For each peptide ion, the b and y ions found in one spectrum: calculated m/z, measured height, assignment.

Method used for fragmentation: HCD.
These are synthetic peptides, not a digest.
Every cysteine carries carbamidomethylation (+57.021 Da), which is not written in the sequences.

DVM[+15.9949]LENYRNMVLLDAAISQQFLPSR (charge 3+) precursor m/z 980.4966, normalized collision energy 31
[175.119, 16] [y1]
[215.103, 4] [b2]
[262.151, 3] [y2]
[359.204, 100] [y3]
[362.138, 11] [b3]
[472.288, 24] [y4]
[475.222, 4] [b4]
[576.261, 11] [b9++]
[604.265, 7] [b5]
[619.356, 14] [y5]
[641.781, 13] [b10++]
[691.316, 9] [b11++]
[747.415, 11] [y6]
[747.858, 8] [b12++]
[861.913, 3] [b14++]
[875.473, 15] [y7]
[881.371, 2] [b7]
[897.432, 3] [b15++]
[962.505, 46] [y8]
[1037.472, 2] [b8]
[1075.589, 21] [y9]
[1146.627, 14] [y10]
[1151.515, 7] [b9]
[1217.664, 7] [y11]
[1282.555, 7] [b10]
[1332.691, 10] [y12]
[1381.624, 13] [b11]
[1445.775, 4] [y13]
[1494.708, 6] [b12]
[1558.859, 3] [y14]

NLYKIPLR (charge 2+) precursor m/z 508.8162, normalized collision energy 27
[175.119, 11] [y1]
[228.134, 49] [b2]
[313.721, 4] [y5++]
[385.256, 49] [y3]
[391.198, 29] [b3]
[395.253, 42] [y6++]
[451.795, 21] [y7++]
[498.340, 61] [y4]
[519.293, 2] [b4]
[626.435, 72] [y5]
[632.377, 12] [b5]
[789.498, 100] [y6]
[842.513, 2] [b7]
[902.582, 1] [y7]

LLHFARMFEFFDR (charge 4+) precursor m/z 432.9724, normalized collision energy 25
[175.119, 35] [y1]
[219.111, 20] [y3++]
[290.146, 55] [y2]
[292.645, 6] [y4++]
[364.234, 16] [b3]
[369.724, 6] [b6++]
[382.536, 8] [b9+++]
[435.244, 15] [b7++]
[437.214, 100] [y3]
[501.571, 18] [y11+++]
[508.779, 20] [b8++]
[539.266, 14] [y12+++]
[573.300, 87] [b9++]
[584.283, 22] [y4]
[646.834, 20] [b10++]
[683.324, 20] [y10++]

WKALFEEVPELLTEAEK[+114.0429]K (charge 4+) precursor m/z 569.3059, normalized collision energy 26
[147.113, 2] [y1]
[295.169, 2] [y4++]
[315.182, 2] [b2]
[388.211, 4] [b6++]
[389.251, 3] [y2]
[410.214, 6] [y6++]
[424.566, 19] [y10+++]
[452.732, 12] [b7++]
[457.589, 2] [y11+++]
[466.756, 2] [y7++]
[499.303, 2] [b4]
[502.266, 7] [b8++]
[518.293, 5] [y3]
[523.298, 1] [y8++]
[587.819, 1] [y9++]
[589.330, 13] [y4]
[615.314, 4] [b10++]
[636.346, 100] [y10++]
[646.371, 3] [b5]
[671.856, 5] [b11++]
[685.880, 7] [y11++]
[718.373, 12] [y5]
[728.398, 2] [b12++]
[750.401, 3] [y12++]
[775.414, 3] [b6]
[814.923, 1] [y13++]
[819.421, 19] [y6]
[888.457, 1] [y14++]
[904.456, 27] [b7]
[932.505, 5] [y7]
[1003.525, 12] [b8]
[1045.589, 4] [y8]
[1229.620, 1] [b10]
[1271.684, 1] [y10]